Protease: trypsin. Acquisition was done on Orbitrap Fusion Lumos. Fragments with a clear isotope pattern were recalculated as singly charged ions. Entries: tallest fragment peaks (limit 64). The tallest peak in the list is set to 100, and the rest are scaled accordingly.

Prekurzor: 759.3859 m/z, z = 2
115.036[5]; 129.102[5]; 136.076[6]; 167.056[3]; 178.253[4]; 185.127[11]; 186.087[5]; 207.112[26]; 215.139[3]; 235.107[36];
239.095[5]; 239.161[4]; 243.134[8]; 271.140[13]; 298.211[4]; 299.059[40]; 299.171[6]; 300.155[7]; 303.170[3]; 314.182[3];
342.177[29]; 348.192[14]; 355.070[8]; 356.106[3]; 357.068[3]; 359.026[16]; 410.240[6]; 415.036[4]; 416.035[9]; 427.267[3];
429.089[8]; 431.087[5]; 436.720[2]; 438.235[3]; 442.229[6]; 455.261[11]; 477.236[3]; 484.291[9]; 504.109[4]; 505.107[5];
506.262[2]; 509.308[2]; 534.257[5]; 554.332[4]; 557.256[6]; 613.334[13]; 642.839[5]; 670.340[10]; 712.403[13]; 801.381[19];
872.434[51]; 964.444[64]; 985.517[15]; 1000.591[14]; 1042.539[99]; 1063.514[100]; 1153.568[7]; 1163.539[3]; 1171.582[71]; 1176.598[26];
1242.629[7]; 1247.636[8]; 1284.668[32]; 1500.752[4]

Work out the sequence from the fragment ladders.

For the precursor at m/z 759.3859 in charge state 2+, the neutral mass is 1516.757 Da.

y series, C-terminal residue first, counted from water plus a proton (19.018):
y1 185.127: +166.109 = R(+10.01)
y2 300.155: +115.028 = D
y4 442.229: +142.074 = a mass that would fit A + A
y5 557.256: +115.027 = D
y6 670.340: +113.084 = L/I
y7 801.381: +131.041 = M
y8 964.444: +163.063 = Y
y9 1063.514: +99.070 = V
y10 1176.598: +113.084 = L/I
y11 1247.636: +71.038 = A
Last y ion to whole peptide (MH+): 270.13 = a mass that would fit N + R

Take a proton (1.007) as the start and read the b series from the N-terminus:
b? 271.140: +270.133 = a mass that would fit N + R
b? 342.177: +71.037 = A
b? 455.261: +113.084 = L/I
b? 554.332: +99.071 = V

Putting the steps together: <270.133>ALVYMLD<142.074>DR(+10). This is not a full sequence. L is written for L/I.

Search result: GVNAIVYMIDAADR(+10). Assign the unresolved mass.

GVN weighs 270.133, for the gap of 270.133.
AA weighs 142.074, for the gap of 142.074.
Calculated mass 1516.758 Da; observed 1516.757 Da.

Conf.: very high
Peak identities:
185.13 → y1
300.16 → y2
442.23 → y4
557.26 → y5
670.34 → y6
801.38 → y7
964.44 → y8
1063.51 → y9
1176.60 → y10
1247.64 → y11
271.14 → b3
342.18 → b4
455.26 → b5
554.33 → b6
438.24 → b5-17
129.10 → a2
314.18 → a4
427.27 → a5
299.17 → int NAI
136.08 → imm Y